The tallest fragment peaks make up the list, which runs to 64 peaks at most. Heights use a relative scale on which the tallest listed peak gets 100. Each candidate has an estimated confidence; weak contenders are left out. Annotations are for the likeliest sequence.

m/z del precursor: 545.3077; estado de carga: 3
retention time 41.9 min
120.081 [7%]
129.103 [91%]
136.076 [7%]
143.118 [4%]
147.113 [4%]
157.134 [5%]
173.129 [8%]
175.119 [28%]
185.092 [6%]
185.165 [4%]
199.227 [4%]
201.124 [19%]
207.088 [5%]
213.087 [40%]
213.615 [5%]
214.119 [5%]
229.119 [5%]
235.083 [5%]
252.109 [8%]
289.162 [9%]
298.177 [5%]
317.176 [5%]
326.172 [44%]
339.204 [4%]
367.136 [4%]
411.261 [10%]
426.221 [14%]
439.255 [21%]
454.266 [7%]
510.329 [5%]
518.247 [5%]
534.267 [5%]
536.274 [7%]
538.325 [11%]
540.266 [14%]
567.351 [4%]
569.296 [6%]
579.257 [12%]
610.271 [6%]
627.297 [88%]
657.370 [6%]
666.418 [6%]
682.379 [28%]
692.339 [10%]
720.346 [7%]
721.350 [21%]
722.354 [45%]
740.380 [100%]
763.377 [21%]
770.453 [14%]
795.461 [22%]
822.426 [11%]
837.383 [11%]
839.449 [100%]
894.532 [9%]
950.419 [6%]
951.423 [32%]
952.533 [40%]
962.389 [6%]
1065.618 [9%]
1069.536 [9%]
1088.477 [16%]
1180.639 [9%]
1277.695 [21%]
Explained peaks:
175.119	y1
289.162	y3
426.221	y4
213.615	y4++
540.266	y5
627.297	y6
740.380	y7
839.449	y8
952.533	y9
1065.618	y10
1180.639	y11
1277.695	y12
229.119	b2
454.266	b4
569.296	b5
682.379	b6
795.461	b7
894.532	b8
610.271	y6-NH3
822.426	y8-NH3
339.204	b3-H2O
439.255	b8-NH3++
201.124	a2
185.092	internal PD-CO
213.087	internal PD
252.109	internal NH
326.172	internal PDI
538.325	internal PDIIV
Candidate peptides:
1) DLKPDIIVISNHGGR (confident, 99%)
Mods: none
Monoisotopic mass: 1632.8948 Da
Precursor mass error: +4.0 ppm
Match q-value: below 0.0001

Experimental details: Recorded for this sample: organism: Treponema phagedenis; material: cell pellet. Digestion was done with trypsin. The instrument in this experiment was Q Exactive.